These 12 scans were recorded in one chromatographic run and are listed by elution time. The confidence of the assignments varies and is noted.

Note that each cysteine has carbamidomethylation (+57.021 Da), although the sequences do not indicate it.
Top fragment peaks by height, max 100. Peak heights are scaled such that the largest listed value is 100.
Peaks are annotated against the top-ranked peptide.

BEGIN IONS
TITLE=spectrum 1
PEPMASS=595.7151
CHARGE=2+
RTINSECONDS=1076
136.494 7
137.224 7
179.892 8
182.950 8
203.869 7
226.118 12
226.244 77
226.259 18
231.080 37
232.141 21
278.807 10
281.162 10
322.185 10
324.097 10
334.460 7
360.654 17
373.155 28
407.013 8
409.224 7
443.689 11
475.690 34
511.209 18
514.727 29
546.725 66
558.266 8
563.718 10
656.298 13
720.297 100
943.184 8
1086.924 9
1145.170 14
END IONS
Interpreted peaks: nothing assigned
Top hit: none found

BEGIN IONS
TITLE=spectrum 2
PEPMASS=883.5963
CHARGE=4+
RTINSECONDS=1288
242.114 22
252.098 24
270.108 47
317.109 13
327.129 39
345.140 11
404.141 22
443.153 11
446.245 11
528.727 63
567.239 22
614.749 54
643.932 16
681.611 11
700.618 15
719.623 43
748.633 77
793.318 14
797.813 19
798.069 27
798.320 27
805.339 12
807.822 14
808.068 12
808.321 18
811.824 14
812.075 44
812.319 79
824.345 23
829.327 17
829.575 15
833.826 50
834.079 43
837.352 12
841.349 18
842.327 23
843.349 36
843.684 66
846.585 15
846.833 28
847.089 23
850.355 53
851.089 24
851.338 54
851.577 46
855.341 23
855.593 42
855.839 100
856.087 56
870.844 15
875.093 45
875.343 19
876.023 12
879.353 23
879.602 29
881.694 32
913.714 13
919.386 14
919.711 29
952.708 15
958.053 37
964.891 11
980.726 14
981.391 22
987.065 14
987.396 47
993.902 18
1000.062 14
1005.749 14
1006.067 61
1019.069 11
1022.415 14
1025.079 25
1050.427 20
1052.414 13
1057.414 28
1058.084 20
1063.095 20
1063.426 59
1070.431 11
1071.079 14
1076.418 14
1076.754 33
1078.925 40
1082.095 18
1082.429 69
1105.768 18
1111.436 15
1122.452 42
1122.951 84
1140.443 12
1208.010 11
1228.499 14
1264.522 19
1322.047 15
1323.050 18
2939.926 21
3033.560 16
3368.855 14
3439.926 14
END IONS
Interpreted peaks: nothing assigned
Top hit: unidentified

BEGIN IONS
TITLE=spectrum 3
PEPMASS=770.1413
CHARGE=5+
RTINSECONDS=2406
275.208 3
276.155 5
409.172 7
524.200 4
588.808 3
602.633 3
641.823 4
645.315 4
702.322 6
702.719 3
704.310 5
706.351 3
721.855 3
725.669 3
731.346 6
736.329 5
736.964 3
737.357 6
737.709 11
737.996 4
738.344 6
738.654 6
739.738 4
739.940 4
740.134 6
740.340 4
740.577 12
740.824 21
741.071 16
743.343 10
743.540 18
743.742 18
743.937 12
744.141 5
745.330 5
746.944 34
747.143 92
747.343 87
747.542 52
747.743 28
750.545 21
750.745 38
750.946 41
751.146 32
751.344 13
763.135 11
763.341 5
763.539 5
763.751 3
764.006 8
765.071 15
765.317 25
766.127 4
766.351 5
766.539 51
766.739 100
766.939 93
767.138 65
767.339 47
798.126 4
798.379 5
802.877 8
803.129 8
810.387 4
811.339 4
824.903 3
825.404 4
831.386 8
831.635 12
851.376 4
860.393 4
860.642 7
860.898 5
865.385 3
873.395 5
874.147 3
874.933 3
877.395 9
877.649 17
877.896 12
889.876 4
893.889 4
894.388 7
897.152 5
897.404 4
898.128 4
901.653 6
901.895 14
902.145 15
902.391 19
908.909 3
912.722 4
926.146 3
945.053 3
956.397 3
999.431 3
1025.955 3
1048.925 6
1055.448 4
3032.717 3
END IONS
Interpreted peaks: nothing assigned
Top hit: no reliable match

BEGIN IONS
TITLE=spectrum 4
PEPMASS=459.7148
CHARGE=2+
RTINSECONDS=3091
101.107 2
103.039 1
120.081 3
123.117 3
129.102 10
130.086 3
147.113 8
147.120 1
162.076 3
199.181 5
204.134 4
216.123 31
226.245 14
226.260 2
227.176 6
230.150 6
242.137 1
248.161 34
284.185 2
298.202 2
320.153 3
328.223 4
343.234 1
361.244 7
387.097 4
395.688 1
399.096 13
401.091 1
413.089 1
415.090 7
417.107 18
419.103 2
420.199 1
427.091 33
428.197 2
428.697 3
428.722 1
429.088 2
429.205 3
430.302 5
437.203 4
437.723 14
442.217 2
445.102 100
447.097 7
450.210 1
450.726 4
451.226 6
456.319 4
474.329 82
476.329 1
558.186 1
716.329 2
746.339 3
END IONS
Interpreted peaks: nothing assigned
Top hit: no peptide assigned

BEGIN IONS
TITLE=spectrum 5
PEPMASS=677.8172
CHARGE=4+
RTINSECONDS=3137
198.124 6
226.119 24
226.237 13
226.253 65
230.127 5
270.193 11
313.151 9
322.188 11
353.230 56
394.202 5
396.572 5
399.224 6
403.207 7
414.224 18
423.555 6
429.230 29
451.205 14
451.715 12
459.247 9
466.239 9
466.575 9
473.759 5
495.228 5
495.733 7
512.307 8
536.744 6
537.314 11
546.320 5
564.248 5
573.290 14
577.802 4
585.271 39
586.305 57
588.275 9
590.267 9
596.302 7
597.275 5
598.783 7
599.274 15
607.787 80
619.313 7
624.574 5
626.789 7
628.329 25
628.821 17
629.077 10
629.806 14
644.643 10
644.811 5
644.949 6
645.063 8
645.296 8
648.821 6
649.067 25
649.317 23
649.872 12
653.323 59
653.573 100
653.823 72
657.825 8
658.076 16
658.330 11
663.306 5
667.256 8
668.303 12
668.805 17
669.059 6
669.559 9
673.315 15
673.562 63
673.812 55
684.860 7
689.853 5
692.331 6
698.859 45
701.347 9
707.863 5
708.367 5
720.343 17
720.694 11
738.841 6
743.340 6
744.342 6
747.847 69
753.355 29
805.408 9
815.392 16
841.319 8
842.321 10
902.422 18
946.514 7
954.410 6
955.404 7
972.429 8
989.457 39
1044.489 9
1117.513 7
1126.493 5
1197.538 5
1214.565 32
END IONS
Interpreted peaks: nothing assigned
Top hit: unknown

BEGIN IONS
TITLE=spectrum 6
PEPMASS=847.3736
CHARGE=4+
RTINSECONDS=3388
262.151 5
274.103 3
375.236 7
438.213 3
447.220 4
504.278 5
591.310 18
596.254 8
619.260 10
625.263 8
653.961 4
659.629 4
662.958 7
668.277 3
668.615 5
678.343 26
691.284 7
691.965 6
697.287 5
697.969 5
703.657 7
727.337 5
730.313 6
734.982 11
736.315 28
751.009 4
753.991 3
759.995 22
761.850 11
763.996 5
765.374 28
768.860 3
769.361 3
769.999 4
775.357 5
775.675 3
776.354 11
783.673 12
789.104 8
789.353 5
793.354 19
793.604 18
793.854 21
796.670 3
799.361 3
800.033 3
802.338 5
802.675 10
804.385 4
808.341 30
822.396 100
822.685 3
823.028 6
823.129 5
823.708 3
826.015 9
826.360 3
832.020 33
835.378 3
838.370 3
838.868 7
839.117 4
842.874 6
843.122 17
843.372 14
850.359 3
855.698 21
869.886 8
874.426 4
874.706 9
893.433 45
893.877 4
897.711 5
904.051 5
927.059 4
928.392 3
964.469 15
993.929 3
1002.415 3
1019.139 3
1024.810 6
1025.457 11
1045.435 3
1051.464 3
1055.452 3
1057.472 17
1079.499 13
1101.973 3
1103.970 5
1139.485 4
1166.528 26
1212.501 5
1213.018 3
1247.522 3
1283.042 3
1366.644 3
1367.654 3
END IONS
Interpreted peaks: nothing assigned
Top hit: no reliable match

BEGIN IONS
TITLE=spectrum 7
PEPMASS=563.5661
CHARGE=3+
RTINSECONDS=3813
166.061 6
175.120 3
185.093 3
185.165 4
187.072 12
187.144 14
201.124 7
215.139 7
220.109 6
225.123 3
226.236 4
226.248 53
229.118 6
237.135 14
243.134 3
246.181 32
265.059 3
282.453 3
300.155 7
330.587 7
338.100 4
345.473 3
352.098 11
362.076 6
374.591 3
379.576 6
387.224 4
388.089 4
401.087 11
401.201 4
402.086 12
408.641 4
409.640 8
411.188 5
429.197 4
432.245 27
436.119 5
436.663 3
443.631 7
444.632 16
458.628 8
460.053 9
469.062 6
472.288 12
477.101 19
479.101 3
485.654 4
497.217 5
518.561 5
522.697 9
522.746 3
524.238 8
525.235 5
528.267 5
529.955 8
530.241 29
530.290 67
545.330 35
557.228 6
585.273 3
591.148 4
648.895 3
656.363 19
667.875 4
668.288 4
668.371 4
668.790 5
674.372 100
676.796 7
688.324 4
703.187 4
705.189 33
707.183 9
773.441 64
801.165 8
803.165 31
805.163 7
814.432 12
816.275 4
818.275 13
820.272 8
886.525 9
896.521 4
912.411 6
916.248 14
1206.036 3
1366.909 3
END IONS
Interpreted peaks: nothing assigned
Top hit: not identified

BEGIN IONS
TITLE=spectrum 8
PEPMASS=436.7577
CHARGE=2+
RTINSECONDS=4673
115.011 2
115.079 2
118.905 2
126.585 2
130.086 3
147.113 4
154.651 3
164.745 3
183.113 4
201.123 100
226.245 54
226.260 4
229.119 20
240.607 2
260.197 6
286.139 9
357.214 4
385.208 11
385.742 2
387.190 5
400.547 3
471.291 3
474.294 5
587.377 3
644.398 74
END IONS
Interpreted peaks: 147.113 y1 +K; 260.197 y2 +I; 474.294 y4 +DV; 587.377 y5 +L; 644.398 y6 +G; 229.119 b2 +DL; 286.139 b3 +G; 130.086 y1-NH3; 201.123 a2; 385.208 int. GLDV
Top hit: DLGLDVIK
ID confidence: 85%
Lower-ranked matches: something unlisted, 15%
Monoisotopic mass: 871.5015 Da | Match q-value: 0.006

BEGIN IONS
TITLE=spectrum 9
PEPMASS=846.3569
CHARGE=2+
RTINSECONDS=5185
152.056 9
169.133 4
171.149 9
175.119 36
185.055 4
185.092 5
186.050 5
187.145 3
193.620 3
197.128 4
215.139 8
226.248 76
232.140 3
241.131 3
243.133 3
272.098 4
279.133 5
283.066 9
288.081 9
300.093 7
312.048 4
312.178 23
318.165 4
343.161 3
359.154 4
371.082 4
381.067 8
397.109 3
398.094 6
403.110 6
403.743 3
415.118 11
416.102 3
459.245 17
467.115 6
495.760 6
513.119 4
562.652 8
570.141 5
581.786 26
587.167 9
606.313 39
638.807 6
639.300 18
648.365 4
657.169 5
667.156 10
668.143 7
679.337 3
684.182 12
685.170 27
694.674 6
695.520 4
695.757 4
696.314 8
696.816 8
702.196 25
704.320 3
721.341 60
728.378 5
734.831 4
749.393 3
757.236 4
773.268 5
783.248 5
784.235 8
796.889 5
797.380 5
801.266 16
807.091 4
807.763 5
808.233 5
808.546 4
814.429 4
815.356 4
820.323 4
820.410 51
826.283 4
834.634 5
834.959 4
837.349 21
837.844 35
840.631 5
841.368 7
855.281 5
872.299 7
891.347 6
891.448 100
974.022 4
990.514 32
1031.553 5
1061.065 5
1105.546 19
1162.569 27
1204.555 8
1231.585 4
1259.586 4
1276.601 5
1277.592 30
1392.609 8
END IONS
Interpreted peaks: nothing assigned
Top hit: not identified

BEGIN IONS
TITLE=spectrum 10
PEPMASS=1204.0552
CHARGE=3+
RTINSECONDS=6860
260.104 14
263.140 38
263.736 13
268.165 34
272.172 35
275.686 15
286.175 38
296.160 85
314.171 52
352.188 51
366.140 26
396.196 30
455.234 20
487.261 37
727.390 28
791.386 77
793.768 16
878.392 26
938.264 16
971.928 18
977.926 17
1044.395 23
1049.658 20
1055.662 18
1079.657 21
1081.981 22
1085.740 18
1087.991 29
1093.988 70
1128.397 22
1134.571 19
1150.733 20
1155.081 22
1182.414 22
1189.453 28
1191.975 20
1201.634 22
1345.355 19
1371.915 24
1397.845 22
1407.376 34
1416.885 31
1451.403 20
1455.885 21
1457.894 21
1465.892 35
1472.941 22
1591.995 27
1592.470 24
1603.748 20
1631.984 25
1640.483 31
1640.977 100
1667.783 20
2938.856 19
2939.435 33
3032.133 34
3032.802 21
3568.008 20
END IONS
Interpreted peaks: nothing assigned
Top hit: unassigned

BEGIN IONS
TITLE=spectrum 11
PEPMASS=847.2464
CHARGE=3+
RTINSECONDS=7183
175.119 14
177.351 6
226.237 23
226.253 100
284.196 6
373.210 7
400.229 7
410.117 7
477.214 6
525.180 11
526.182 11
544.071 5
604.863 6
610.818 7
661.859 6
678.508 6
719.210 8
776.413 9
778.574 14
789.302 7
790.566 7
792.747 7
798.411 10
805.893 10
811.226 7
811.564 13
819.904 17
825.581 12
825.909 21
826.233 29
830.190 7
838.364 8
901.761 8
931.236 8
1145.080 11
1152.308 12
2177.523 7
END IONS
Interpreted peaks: nothing assigned
Top hit: unassigned

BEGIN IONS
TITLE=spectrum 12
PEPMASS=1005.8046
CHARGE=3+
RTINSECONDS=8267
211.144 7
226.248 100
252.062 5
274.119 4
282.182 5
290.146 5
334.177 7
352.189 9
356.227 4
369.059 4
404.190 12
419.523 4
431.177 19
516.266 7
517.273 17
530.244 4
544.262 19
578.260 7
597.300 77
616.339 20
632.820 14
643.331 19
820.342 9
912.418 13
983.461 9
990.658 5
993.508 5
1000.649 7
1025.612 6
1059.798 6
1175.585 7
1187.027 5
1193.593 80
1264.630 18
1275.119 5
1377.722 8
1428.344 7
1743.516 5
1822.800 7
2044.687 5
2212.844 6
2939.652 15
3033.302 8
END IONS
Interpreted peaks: nothing assigned
Top hit: no reliable match

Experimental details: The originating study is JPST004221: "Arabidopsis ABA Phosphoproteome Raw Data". Origin (species): Arabidopsis thaliana. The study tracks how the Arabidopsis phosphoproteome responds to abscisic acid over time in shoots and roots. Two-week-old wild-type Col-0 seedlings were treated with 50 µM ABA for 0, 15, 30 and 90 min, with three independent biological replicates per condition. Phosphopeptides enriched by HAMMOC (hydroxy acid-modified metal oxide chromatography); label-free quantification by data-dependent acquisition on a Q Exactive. Sample details: strain: Col-0; genotype: wild type; material: root; treatment: abscisic acid (ABA); dose: 50 µM; time: 0 min; extract: phosphopeptide enrichment (HAMMOC). Proteolysis was carried out with trypsin. Spectra were acquired by HCD fragmentation; the instrument was Q Exactive.